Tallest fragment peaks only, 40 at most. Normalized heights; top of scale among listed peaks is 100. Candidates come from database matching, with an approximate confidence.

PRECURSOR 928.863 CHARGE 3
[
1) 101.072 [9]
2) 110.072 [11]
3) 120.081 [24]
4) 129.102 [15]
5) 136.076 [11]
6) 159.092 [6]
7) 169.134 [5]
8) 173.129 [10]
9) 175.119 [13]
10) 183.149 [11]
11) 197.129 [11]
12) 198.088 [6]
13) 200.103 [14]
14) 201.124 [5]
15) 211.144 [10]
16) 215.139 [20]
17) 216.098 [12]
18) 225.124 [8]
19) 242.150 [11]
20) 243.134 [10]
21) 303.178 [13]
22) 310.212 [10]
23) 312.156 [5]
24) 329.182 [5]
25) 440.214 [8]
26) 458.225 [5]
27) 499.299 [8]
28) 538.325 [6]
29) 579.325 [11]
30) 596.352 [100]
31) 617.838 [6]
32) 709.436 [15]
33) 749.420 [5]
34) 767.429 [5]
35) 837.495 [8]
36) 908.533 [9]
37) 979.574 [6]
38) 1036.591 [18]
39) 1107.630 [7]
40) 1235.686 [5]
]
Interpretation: ELSQPLVLDGTVALLQAGAAQLPPVQR (prob. 99%)
Modifications: none
Formula: C124H210N34O38
Monoisotopic mass: 2783.5545 Da
Share of listed intensity explained: 85%
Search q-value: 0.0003
Measured neutral mass: 2783.567 Da
Order not fixed by the main ion series: E1-L2, S3-Q4, P5-V7, L8-L15, P24-V25
Interpreted peaks: [(175.119, "y1"), (303.178, "y2"), (499.299, "y4"), (596.352, "y5"), (709.436, "y6"), (837.495, "y7"), (908.533, "y8"), (979.574, "y9"), (1036.591, "y10"), (1107.630, "y11"), (1235.686, "y12"), (243.134, "b2"), (458.225, "b4"), (767.429, "b7"), (579.325, "y5-NH3"), (225.124, "b2-H2O"), (312.156, "b3-H2O"), (440.214, "b4-H2O"), (749.420, "b7-H2O"), (215.139, "a2"), (169.134, "int(PV-CO)"), (173.129, "int(LS-CO)"), (183.149, "int(PL-CO)"), (197.129, "int(PV)"), (198.088, "int(SQ-H2O)"), (200.103, "int(QA)"), (201.124, "int(LS)"), (211.144, "int(PL)"), (216.098, "int(SQ)"), (242.150, "int(LQ)"), (310.212, "int(PLV)"), (329.182, "int(LSQ)"), (538.325, "int(PLVLD)"), (101.072, "immonium Q")]

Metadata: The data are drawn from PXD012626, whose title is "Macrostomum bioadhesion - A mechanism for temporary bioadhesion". In terms of species, the sample is from Macrostomum lignano. Recorded for this sample: strain: DV1. The enzyme used for digestion was trypsin. Spectra were recorded on Q Exactive using HCD fragmentation.